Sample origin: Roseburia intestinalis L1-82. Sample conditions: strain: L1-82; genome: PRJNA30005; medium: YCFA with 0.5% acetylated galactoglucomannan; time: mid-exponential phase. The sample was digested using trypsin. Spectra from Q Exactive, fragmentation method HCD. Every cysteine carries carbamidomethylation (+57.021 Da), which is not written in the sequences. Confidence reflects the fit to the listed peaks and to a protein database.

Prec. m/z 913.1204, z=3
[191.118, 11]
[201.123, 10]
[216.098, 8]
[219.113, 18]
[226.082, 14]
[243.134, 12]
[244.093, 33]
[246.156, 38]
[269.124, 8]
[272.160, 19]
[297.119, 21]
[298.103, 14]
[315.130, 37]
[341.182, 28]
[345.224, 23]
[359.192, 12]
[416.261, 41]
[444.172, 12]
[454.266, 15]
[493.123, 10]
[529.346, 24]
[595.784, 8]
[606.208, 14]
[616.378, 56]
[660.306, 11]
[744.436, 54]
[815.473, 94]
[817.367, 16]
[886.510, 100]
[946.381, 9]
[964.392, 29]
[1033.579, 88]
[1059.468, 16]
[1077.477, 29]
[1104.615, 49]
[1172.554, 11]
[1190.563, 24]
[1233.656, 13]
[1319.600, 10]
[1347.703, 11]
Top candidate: TGLSIDDM(ox)DLIEANEAFAAQSIAVAR
ID confidence: 99%
Molecular formula: C116H189N31O43S
Monoisotopic mass: 2736.3276 Da
Bonds covered: 18 of 25
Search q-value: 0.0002
Measured neutral mass: 2736.339 Da
Residues the ladder does not order: T1-L3, I5-D9, A25-R26
Peak assignments: 191.118 [AF-CO internal]; 201.123 [LS internal]; 216.098 [QS internal]; 219.113 [AF internal]; 226.082 [NE-H2O internal]; 243.134 [IE internal]; 244.093 [NE internal]; 246.156 [y2]; 272.160 [b3]; 297.119 [EAN-H2O internal]; 315.130 [EAN internal]; 341.182 [b4-H2O]; 345.224 [y3]; 359.192 [b4]; 416.261 [y4]; 444.172 [EANE internal]; 454.266 [b5-H2O]; 493.123 [DDM(ox)D internal]; 529.346 [y5]; 616.378 [y6]; 744.436 [y7]; 815.473 [y8]; 886.510 [y9]; 946.381 [b9-H2O]; 964.392 [b9]; 1033.579 [y10]; 1059.468 [b10-H2O]; 1077.477 [b10]; 1104.615 [y11]; 1172.554 [b11-H2O]; 1190.563 [b11]; 1233.656 [y12]; 1319.600 [b12]; 1347.703 [y13]